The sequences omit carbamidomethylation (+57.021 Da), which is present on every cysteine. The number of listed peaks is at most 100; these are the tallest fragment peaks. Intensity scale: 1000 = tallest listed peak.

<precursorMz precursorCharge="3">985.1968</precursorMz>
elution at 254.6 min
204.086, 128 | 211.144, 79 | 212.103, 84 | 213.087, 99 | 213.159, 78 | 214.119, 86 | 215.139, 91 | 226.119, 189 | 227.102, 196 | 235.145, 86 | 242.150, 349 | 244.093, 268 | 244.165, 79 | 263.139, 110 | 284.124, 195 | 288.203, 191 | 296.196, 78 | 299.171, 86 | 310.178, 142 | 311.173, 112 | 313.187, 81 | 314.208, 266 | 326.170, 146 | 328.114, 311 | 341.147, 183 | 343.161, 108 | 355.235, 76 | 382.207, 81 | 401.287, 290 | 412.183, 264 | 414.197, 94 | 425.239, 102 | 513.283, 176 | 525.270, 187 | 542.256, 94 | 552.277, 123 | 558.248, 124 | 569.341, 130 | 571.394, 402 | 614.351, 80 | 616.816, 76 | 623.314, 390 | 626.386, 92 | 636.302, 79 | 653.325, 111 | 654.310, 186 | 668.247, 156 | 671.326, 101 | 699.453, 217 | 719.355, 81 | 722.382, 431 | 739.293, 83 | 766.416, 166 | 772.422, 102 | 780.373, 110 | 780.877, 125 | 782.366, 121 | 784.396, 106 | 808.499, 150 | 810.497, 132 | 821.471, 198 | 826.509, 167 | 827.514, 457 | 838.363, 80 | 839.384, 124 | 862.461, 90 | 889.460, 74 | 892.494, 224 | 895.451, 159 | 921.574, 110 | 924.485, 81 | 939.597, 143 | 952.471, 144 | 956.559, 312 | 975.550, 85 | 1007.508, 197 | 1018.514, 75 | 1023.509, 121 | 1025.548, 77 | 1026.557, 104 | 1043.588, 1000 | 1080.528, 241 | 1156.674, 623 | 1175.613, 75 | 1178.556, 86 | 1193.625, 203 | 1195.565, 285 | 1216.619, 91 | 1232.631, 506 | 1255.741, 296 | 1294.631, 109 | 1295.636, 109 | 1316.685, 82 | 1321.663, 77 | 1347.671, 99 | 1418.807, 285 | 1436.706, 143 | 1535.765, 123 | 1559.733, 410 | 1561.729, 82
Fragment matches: 288.203 is y2, 401.287 is y3, 571.394 is y5, 699.453 is y6, 827.514 is y7, 956.559 is y8, 1043.588 is y9, 1156.674 is y10, 1255.741 is y11, 1418.807 is y12, 242.150 is b2, 525.270 is b5, 653.325 is b6, 766.416 is b7, 895.451 is b8, 1023.509 is b9, 1080.528 is b10, 1193.625 is b11, 1321.663 is b12, 1436.706 is b13, 1535.765 is b14, 810.497 is y7-NH3, 1026.557 is y9-NH3, 513.283 is y9-H2O++, 636.302 is b6-NH3, 1175.613 is b11-H2O, 284.124 is int. PGE, 299.171 is int. QGI, 343.161 is int. QDV, 412.183 is int. QPGE, 414.197 is int. GIQD, 654.310 is int. PGEQLE
Possible identities:
1) LQPGEQLEQGIQDVYVLSEQQGLLLR (confident, 99%)
Modified residues: none
Molecular formula: C130H213N35O43
Calculated mass: 2952.5557 Da
Precursor error: +4.4 ppm
Intensity explained: 44%
Bond coverage: 20 of 25
Protein match: Major vault protein (MVP, Q14764)
Location: 310-335
Organism: Homo sapiens
Order not fixed by the main ion series: L1-Q2, P3-E5, G22-L23, L25-R26

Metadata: Origin (species): Homo sapiens. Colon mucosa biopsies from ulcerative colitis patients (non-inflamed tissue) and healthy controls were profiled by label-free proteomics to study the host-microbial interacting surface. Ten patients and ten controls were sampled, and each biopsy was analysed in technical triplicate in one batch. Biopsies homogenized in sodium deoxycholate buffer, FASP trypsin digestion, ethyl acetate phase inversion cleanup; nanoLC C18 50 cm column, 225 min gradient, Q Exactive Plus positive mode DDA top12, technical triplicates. Experimental condition: material: colon mucosa biopsy (sigmoid); clinical group: ulcerative colitis (non-inflamed tissue); method: nanoLC C18, Q Exactive Plus, positive DDA, label-free. Fragmentation mode: HCD.